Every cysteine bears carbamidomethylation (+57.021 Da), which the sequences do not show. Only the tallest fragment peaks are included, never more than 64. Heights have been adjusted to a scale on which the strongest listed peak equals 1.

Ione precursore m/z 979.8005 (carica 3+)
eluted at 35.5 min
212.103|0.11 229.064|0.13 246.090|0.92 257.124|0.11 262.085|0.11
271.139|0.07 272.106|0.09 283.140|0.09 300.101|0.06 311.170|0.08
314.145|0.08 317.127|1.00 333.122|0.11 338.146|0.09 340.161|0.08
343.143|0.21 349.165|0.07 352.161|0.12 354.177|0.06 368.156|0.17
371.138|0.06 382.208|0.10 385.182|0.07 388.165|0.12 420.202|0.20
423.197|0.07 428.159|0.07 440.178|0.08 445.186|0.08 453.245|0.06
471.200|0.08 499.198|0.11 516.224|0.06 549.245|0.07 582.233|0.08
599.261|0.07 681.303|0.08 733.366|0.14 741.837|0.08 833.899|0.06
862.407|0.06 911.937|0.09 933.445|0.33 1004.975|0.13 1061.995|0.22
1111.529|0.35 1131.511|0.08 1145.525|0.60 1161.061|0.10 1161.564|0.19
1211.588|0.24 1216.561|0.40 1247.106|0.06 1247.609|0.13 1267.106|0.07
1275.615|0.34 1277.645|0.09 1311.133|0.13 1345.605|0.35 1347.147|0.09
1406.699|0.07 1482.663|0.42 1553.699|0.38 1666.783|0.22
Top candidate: MNAAGATVVNGEGVIAHEAPDAEALEACR(me)
Match probability: 90%
Molecular formula: C121H197N37O44S2 | Calculated mass: 2936.3757 Da | Share of listed intensity explained: 80% | Measured neutral mass: 2936.380 Da | Residues whose order the peaks leave open: M1-N2, G11-E12, G13-V14, P20-D21, A24-L25, C28-R29
Fragment assignments:
- 317.13: b3
- 246.09: b2
- 1145.53: y10
- 1482.66: y13
- 1216.56: y11
- 1553.70: y14
- 1345.61: y12
- 1111.53: y21²⁺
- 1275.62: y25²⁺
- 933.45: y8
- 1211.59: y23²⁺
- 1666.78: y15
- 1062.00: y20²⁺
- 420.20: y3
- 1161.56: y22²⁺ M+1
- 733.37: y6
- 229.06: b2-NH3
- 1311.13: y26²⁺
- 1004.98: y19²⁺
- 1247.61: y24²⁺ M+1
- 388.17: b4
- 257.12: int. NAA
- 499.20: b6-NH3
- 1161.06: y22²⁺
- 911.94: y17²⁺
- 338.15: int. AHE
- 314.15: int. NAAG
- 741.84: y13²⁺
- 445.19: b5
- 549.25: y4
- 271.14: int. VNG
- 428.16: b5-NH3
- 599.26: b7-H2O
- 349.17: y2
- 423.20: y7-NH3²⁺
- 1267.11: y25-NH3²⁺
- 862.41: y7
- 300.10: b3-NH3
- 1247.11: y24²⁺
- 516.22: b6
- 371.14: b4-NH3
- 833.90: y15²⁺

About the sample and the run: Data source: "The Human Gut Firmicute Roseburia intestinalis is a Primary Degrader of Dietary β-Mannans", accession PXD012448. In terms of species, the sample is from Roseburia intestinalis L1-82. Sample conditions: strain: L1-82; genome: PRJNA30005; medium: YCFA with 0.5% glucose; time: mid-exponential phase. The digesting enzyme was trypsin. MS/MS on Q Exactive, fragmentation by HCD.